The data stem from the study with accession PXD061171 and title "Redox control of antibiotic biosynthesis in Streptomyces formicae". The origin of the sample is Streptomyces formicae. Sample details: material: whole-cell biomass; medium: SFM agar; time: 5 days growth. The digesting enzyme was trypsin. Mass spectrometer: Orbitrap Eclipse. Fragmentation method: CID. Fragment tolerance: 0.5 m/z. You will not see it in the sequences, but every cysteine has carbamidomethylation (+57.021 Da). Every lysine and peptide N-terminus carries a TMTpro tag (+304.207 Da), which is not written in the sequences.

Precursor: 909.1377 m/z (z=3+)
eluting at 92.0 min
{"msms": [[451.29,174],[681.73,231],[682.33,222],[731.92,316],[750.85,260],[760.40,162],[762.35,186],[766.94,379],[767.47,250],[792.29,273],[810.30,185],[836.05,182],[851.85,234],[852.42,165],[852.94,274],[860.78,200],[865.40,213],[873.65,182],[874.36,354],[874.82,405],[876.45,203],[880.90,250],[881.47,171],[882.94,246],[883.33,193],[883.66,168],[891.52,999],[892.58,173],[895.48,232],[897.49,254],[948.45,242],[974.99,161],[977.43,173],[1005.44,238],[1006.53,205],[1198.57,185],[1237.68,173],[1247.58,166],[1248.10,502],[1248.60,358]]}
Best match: EGGLWTSLDVVASTGSTNSDLVGR
Certainty: 60%
Next best: anything else (confidence 40%)
Precursor neutral mass: 2724.391 Da
Assigned peaks:
ion	m/z
b22^2+	1248.10
b12^2+	766.94
y15^2+	731.92
y9 or b6	948.45
y10	1005.44
y14^2+	682.33
b14^2+	860.78
b21^2+	1198.57
b13^2+	810.30
y7	760.40